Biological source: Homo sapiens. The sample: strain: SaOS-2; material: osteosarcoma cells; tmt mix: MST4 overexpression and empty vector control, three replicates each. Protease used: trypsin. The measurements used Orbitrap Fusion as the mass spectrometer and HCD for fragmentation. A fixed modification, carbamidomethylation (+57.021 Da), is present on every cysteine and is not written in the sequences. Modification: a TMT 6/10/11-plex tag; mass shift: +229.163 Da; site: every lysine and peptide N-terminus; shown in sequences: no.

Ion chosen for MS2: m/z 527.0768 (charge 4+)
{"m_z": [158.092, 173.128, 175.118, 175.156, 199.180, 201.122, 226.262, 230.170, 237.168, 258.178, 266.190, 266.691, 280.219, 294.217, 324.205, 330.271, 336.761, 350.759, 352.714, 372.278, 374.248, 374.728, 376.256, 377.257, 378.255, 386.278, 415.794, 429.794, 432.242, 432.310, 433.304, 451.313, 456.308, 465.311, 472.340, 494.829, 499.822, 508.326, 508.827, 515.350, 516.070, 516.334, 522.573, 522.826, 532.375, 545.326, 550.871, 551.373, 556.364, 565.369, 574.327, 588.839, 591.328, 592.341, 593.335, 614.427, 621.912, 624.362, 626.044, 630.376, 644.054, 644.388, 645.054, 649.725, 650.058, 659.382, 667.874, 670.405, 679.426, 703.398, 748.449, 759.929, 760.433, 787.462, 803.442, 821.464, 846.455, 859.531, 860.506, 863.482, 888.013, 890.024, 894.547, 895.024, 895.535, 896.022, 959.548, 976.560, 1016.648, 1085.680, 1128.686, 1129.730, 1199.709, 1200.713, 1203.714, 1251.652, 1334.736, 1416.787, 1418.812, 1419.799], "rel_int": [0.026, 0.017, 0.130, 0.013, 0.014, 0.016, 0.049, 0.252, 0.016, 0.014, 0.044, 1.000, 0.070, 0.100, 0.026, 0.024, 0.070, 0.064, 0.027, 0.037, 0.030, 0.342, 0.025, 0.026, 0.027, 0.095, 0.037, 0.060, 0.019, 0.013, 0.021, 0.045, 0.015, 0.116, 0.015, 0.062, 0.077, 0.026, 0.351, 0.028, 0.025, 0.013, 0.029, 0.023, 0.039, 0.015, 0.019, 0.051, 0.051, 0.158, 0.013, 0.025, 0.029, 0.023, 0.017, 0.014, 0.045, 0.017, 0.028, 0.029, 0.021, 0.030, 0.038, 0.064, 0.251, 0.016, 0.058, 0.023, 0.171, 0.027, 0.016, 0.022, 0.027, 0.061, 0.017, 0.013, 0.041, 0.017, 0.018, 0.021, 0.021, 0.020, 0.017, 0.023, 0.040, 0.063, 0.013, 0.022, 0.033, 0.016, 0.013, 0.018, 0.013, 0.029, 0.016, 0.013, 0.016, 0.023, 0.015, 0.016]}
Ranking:
  KLASASLLDTDKR (very strong)
Molecular formula: C84[13C]12H168N21[15N]3O27
Theoretical neutral mass: 2104.2824 Da
Explained intensity: 68%
Bond coverage: 12 of 12
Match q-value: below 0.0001
Neutral mass: 2104.278 Da
Order not shown by the fragments: none
Annotation: y(2)(2+) (266.691), b(6)(2+) (508.827), y(4)(2+) (374.728), tag ion (230.170), b(9)(2+) (679.426), b(7)(2+) (565.369), y(1) (175.118), b(5)(2+) (465.311), b(1)(2+) (294.217), b(3)(2+) (386.278), b(6)-H2O(2+) (499.822), b(2)(2+) (350.759), b(11)(2+) (787.462), b(4)(2+) (429.794), y(10)(2+) (667.874), b(7)-H2O(2+) (556.364), b(8)(2+) (621.912), y(5)-NH3 (846.455), y(2) (532.375), b(6) (1016.648), y(3)-NH3 (630.376), precursor-H2O(4+) (522.573), y(2)-NH3 (515.350), y(12)(2+) 13C (760.433), y(11)(2+) (703.398), y(3)(2+) (324.205), y(1)-NH3 (158.092), y(8)(2+) (588.839), precursor-H2O(4+) 13C (522.826), y(6) (976.560), y(12)(2+) (759.929), y(5) (863.482), y(5)(2+) (432.242), b(7) (1129.730), int SL-CO (173.128), y(9)(2+) (624.362), y(4) (748.449), y(10) (1334.736), int SL (201.122), y(7)(2+) (545.326), b(5)-H2O(2+) (456.308), y(2)-NH3(2+) (258.178)